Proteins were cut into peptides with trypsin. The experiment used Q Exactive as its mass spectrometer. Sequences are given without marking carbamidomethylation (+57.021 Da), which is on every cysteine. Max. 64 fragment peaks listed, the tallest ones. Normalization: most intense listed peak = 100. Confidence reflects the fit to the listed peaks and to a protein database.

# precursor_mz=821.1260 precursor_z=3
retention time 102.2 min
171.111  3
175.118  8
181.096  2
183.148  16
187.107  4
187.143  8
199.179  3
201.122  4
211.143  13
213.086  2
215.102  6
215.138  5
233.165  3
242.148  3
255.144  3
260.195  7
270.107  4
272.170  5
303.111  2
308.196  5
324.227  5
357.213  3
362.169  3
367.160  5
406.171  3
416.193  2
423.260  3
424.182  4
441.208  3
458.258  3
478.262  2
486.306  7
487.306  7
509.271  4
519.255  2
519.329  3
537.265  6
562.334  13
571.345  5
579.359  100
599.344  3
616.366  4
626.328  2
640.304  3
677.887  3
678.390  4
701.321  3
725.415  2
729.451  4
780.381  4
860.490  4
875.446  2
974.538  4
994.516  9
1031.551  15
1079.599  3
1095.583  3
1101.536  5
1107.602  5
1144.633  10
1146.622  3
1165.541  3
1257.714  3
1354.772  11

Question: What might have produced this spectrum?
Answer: TLKDLPGPDGLPLLGNMLQLDLK (very strong, 99%)

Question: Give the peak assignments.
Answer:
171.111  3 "unknown"
175.118  8 "unknown"
181.096  2 "unknown"
183.148  16 "unknown"
187.107  4 "unknown"
187.143  8 "a2"
199.179  3 "unknown"
201.122  4 "unknown"
211.143  13 "unknown"
213.086  2 "unknown"
215.102  6 "unknown"
215.138  5 "b2"
233.165  3 "unknown"
242.148  3 "unknown"
255.144  3 "unknown"
260.195  7 "y2"
270.107  4 "int GPD"
272.170  5 "unknown"
303.111  2 "int GNM"
308.196  5 "unknown"
324.227  5 "int LPL"
357.213  3 "y3-H2O"
362.169  3 "unknown"
367.160  5 "int PGPD"
406.171  3 "unknown"
416.193  2 "int LGNM"
423.260  3 "unknown"
424.182  4 "int PGPDG"
441.208  3 "unknown"
458.258  3 "b4"
478.262  2 "unknown"
486.306  7 "unknown"
487.306  7 "unknown"
509.271  4 "unknown"
519.255  2 "unknown"
519.329  3 "unknown"
537.265  6 "int PGPDGL"
562.334  13 "unknown"
571.345  5 "b5"
579.359  100 "unknown"
599.344  3 "y5-NH3"
616.366  4 "y5"
626.328  2 "int PLLGNM"
640.304  3 "unknown"
677.887  3 "y12(2+)"
678.390  4 "y12(2+)+i"
701.321  3 "unknown"
725.415  2 "b7"
729.451  4 "y6"
780.381  4 "unknown"
860.490  4 "y7"
875.446  2 "unknown"
974.538  4 "y8"
994.516  9 "b10"
1031.551  15 "y9"
1079.599  3 "a11"
1095.583  3 "unknown"
1101.536  5 "unknown"
1107.602  5 "b11"
1144.633  10 "y10"
1146.622  3 "unknown"
1165.541  3 "unknown"
1257.714  3 "y11"
1354.772  11 "y12"

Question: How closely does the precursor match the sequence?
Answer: Calculated m/z 821.1293 implies an error of -4.1 ppm.

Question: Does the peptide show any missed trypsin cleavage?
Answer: It contains 1, located after K3.

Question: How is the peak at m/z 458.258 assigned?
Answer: Ion b4 is the peak at m/z 458.258: the first 4 residues (TLKD), charge 1+.